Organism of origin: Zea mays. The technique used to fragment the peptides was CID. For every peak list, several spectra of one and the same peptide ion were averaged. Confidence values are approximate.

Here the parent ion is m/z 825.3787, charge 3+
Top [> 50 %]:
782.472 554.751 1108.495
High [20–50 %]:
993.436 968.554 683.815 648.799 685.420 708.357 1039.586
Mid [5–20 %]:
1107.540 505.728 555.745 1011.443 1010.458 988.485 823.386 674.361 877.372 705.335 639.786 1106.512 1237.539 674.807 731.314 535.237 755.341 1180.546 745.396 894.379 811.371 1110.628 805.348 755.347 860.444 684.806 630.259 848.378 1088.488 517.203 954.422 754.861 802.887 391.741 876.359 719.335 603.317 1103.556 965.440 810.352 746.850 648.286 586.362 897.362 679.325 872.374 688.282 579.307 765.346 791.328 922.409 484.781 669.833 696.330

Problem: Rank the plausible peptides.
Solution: ADIQSDTYVLMEPGMDEAFVSR
Confidence: 99%

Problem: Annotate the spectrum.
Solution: {"554.75": "y10^2+", "1108.50": "y10", "993.44": "b9", "708.36": "y6", "1011.44": "y9", "823.39": "y7", "1106.51": "b10", "1237.54": "b11", "731.31": "b7", "894.38": "b8", "684.81": "y12^2+", "630.26": "b6", "1088.49": "b10-H2O", "954.42": "y8", "876.36": "b8-H2O", "965.44": "a9", "872.37": "y15^2+", "579.31": "y5"}